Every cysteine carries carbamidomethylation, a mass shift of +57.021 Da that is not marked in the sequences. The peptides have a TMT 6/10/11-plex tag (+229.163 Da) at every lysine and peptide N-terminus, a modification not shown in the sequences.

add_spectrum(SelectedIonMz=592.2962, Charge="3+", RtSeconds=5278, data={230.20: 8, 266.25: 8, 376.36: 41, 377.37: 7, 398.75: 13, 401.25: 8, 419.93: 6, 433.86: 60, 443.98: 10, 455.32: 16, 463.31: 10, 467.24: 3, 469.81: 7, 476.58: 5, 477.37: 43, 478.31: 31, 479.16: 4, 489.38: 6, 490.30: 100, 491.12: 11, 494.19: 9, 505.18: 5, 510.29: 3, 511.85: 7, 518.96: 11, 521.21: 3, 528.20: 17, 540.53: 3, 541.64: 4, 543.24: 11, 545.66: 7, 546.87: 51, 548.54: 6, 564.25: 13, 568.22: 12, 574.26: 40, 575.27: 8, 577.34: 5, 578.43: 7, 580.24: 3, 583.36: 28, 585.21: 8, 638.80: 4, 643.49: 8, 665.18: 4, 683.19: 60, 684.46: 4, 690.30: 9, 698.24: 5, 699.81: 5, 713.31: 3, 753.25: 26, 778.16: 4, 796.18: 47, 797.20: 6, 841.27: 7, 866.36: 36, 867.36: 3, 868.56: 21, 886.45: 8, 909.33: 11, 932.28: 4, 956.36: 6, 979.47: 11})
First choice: DVPPDILLDS[Phospho]PER, very high, 99%
Elemental formula: C72[13C]4H125N17[15N]O28P | Explained intensity: 51% | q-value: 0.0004 | Source protein: Nipped-B-like protein (NIPBL, Q6KC79) | Protein positions: 309-321 | Species: Homo sapiens
Fragment matches: 490.30 [b(7)²⁺], 433.86 [b(6)²⁺], 683.19 [y(5)], 546.87 [b(8)²⁺], 796.18 [y(6)], 866.36 [b(6)], 753.25 [b(5)], 455.32 [y(7)²⁺], 398.75 [y(6)²⁺], 568.22 [y(4)], 979.47 [b(7)], 909.33 [y(7)], 585.21 [y(5)-H3PO4], 401.25 [y(3)], 511.85 [y(8)²⁺], 797.20 [y(6) iso1], 698.24 [y(6)-H3PO4], 665.18 [y(5)-H2O], 638.80 [b(10)-H3PO4²⁺], 867.36 [b(6) iso1]

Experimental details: Species sampled: Homo sapiens. Experimental condition: strain: HEK293T; material: cells; extract: phosphopeptide enrichment (Fe-NTA); fraction: 3. The enzyme used for digestion was trypsin. Acquired on Orbitrap Fusion Lumos with CID. Fragments were measured at unit resolution, so match them within 0.5 m/z.